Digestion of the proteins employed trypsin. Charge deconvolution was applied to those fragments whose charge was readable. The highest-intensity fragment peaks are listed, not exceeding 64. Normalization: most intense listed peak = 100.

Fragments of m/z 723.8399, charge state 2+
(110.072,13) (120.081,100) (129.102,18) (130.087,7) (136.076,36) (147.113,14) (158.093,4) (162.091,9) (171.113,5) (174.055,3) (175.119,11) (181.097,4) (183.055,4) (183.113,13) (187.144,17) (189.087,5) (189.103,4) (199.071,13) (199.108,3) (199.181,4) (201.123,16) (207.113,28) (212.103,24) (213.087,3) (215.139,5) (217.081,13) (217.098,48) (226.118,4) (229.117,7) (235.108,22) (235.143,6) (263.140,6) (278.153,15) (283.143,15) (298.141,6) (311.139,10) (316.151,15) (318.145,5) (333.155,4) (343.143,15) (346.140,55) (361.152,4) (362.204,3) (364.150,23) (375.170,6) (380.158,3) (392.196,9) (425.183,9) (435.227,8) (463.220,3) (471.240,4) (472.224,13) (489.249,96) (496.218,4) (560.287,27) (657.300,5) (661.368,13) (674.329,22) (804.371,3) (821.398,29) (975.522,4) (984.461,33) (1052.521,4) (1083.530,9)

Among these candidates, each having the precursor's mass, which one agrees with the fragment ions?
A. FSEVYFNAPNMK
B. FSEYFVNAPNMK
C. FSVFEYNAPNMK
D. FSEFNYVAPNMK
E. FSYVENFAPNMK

FSEVYFNAPNMK, option A.

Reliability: 0.99
Matched peaks:
y1+: 147.113
y2+: 278.153
y3+: 392.196
y4+: 489.249
y5+: 560.287
y6+: 674.329
y7+: 821.398
y8+: 984.461
y9+: 1083.530
b2+: 235.108
b3+: 364.150
b4+: 463.220
y1-H2O+: 129.102
y1-NH3+: 130.087
y3-NH3+: 375.170
y4-H2O+: 471.240
y4-NH3+: 472.224
y6-NH3+: 657.300
y7-NH3+: 804.371
b2-H2O+: 217.098
b3-H2O+: 346.140
a2+: 207.113
a4+: 435.227
int. SE-CO: 189.087
int. SE-H2O: 199.071
int. EV-CO: 201.123
int. PN: 212.103
int. SE: 217.081
int. EV: 229.117
int. VY-CO: 235.143
int. VY: 263.140
int. YF-CO: 283.143
int. SEV-H2O: 298.141
int. YF: 311.139
int. SEV: 316.151
int. FNA: 333.155
int. PNM: 343.143
int. YFN: 425.183
int. YFNA: 496.218
F immonium: 120.081
Y immonium: 136.076